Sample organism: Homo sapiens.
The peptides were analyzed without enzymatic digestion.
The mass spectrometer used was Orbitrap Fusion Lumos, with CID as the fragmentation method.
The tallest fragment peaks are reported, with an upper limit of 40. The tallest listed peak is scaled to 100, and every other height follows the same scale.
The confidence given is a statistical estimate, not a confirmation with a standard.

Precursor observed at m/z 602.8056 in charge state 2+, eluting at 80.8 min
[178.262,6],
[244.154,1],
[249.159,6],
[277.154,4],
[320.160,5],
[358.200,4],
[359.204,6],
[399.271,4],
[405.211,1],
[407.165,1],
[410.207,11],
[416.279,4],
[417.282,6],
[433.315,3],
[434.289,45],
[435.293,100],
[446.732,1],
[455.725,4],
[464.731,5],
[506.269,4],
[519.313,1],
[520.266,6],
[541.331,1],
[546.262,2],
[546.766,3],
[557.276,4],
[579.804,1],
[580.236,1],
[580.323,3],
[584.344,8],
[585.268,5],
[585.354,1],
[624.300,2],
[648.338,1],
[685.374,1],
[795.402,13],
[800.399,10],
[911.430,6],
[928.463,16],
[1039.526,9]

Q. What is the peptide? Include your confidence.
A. LYQDKFPFF
Match confidence: very strong, 99%

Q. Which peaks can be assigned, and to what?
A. 249.159 a2 | 277.154 b2 | 405.211 b3 | 410.207 y3 | 446.732 b7^2+ | 455.725 y7-H2O^2+ | 464.731 y7^2+ | 520.266 b8^2+ | 546.262 y8^2+ | 546.766 y8^2+ 13C | 557.276 y4 | 648.338 b5 | 685.374 y5 | 795.402 b6 | 800.399 y6 | 911.430 y7-NH3 | 928.463 y7 | 1039.526 b8

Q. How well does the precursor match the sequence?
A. A theoretical m/z of 602.8055 puts the error at +0.2 ppm.

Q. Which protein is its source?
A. U5 small nuclear ribonucleoprotein 200 kDa helicase (SNRNP200, O75643), residues 1320 to 1328.

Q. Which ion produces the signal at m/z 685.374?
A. m/z 685.374 corresponds to y5, i.e. the last 5 residues (KFPFF), charge 1+.